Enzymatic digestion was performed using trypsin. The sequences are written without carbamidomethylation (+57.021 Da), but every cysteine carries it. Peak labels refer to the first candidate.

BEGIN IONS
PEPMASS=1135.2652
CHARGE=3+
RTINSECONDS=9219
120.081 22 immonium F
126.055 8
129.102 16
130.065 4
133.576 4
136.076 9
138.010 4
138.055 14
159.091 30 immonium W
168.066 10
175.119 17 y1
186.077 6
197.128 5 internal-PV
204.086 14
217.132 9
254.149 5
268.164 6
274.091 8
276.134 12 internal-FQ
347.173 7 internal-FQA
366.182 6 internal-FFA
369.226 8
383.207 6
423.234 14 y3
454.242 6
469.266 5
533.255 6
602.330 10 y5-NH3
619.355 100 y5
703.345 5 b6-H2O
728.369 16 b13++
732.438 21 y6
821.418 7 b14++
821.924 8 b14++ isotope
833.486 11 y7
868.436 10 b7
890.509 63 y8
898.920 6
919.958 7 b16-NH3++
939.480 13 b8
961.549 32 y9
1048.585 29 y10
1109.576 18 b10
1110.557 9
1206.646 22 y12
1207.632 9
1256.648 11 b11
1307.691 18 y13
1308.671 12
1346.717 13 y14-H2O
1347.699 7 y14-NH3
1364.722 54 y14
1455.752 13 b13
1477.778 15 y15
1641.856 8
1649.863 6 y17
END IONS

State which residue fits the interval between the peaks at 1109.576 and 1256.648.
The separation is 147.072, consistent with phenylalanine (F) at residue mass 147.068.

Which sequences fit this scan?
KNPFSFFAGIFQAWITALGTASSAGTLPVTFR (prob. 0.99)

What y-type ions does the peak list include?
y1, y3, y5, y6, y7, y8, y9, y10, y12, y13, y14, y15 and y17.